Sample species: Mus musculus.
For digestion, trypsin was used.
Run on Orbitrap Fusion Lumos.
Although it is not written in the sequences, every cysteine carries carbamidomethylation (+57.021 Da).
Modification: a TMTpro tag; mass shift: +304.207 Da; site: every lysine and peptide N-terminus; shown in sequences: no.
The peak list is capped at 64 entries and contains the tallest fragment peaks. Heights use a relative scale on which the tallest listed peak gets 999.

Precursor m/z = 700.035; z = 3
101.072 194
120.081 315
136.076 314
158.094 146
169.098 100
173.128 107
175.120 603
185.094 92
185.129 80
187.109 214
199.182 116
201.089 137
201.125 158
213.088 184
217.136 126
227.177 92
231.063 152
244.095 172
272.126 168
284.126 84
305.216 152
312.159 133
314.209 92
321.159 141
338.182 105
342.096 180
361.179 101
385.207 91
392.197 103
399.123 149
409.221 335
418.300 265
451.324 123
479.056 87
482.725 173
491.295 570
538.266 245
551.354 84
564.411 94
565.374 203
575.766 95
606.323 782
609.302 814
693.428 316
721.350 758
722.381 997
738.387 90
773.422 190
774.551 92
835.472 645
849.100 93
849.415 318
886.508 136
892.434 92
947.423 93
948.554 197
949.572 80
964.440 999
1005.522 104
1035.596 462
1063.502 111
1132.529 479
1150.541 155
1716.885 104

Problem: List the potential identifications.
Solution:
1. WDDQDVSLLLAEAYR, probability 99%

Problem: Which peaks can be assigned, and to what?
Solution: 101.072 immonium Q, 136.076 immonium Y, 158.094 y1-NH3+, 169.098 internal VS-H2O, 173.128 internal SL-CO, 175.120 y1+, 185.129 internal LA, 187.109 internal VS, 199.182 internal LL-CO, 201.089 internal AE, 201.125 internal SL, 227.177 internal LL, 231.063 internal DD, 244.095 internal DQ, 272.126 internal AEA, 305.216 whole tag, 314.209 internal SLL, 321.159 y2-NH3+, 338.182 y2+, 385.207 internal LAEA, 392.197 y3-NH3+, 409.221 y3+, 491.295 b1+, 538.266 y4+, 606.323 b2+, 609.302 y5+, 721.350 b3+, 722.381 y6+, 738.387 y13-NH3++, 835.472 y7+, 849.415 b4+, 947.423 b5-NH3+, 948.554 y8+, 964.440 b5+, 1035.596 y9+, 1063.502 b6+, 1132.529 b7-H2O+, 1150.541 b7+